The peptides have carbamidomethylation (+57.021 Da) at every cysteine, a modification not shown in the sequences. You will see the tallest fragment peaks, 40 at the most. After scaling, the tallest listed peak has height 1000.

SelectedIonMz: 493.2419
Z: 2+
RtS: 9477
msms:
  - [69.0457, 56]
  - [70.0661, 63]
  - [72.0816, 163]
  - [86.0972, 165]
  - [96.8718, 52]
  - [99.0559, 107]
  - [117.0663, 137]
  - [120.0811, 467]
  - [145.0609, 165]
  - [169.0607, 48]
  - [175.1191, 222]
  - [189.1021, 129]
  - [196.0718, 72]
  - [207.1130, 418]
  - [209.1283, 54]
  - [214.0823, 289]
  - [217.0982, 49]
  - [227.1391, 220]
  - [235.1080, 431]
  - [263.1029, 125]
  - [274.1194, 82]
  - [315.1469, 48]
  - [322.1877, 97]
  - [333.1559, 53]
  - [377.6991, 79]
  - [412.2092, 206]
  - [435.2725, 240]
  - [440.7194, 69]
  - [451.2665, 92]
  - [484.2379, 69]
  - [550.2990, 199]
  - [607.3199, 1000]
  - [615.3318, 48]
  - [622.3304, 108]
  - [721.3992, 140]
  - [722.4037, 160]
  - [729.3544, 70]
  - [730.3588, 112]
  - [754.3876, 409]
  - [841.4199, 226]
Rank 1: GSSFGDLFR
Estimated probability: 99%
Molecular formula: C44H64N12O14 | Calculated monoisotopic mass: 984.4665 Da | Intensity explained: 70% | Measured neutral mass: 984.469 Da | Residues the ladder does not order: G1-S2
Annotation:
y1: 175.1191
y2: 322.1877
y3: 435.2725
y4: 550.2990
y5: 607.3199
y6: 754.3876
y6²⁺: 377.6991
y7: 841.4199
b2: 145.0609
y7-H2O²⁺: 412.2092
b3-H2O: 214.0823
a2: 117.0663
parent-H2O²⁺: 484.2379
int SF-CO: 207.1130
int SF-H2O: 217.0982
int SF: 235.1080
Imm-L/I: 86.0972
Imm-F: 120.0811

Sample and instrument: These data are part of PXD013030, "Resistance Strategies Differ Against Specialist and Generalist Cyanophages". Sample details: organism: Synechococcus; treatment: cyanophage infection. Protease for the digest: trypsin. Acquired on Q Exactive with HCD.